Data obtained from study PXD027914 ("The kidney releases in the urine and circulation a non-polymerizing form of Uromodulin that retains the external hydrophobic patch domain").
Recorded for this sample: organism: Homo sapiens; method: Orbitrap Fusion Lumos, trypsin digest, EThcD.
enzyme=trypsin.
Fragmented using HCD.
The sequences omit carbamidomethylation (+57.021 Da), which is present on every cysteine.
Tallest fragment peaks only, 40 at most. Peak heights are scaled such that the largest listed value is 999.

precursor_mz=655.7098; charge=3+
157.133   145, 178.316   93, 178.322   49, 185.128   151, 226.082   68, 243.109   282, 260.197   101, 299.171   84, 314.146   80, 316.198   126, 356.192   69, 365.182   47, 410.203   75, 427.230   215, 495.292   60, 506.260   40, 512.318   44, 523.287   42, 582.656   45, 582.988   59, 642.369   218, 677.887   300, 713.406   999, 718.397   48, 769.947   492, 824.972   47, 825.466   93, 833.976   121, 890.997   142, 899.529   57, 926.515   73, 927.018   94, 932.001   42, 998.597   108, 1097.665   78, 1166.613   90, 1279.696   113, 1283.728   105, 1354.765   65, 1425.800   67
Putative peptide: LANQIAAGEVVERPASVIK
Confidence: 0.99
PTMs: none
Elemental formula: C86H149N25O27
Mass error: +1.1 ppm
Explained intensity: 82%
Bonds covered: 11 of 18
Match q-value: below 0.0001
Order not shown by the fragments: G8-E9, E12-V17, I18-K19
Ions assigned:
157.133   145 <a2>, 178.316   93 <?>, 178.322   49 <?>, 185.128   151 <b2>, 226.082   68 <?>, 243.109   282 <int(NQ)>, 260.197   101 <y2>, 299.171   84 <b3>, 314.146   80 <int(ANQ)>, 316.198   126 <?>, 356.192   69 <int(NQI)>, 365.182   47 <?>, 410.203   75 <b4-NH3>, 427.230   215 <b4>, 495.292   60 <?>, 506.260   40 <?>, 512.318   44 <?>, 523.287   42 <b5-NH3>, 582.656   45 <?>, 582.988   59 <?>, 642.369   218 <y12 2+>, 677.887   300 <y13 2+>, 713.406   999 <y14 2+>, 718.397   48 <?>, 769.947   492 <y15 2+>, 824.972   47 <y16-H2O 2+>, 825.466   93 <y16-NH3 2+>, 833.976   121 <y16 2+>, 890.997   142 <y17 2+>, 899.529   57 <y8>, 926.515   73 <y18 2+>, 927.018   94 <y18 2+ isotope>, 932.001   42 <?>, 998.597   108 <y9>, 1097.665   78 <y10>, 1166.613   90 <?>, 1279.696   113 <?>, 1283.728   105 <y12>, 1354.765   65 <y13>, 1425.800   67 <y14>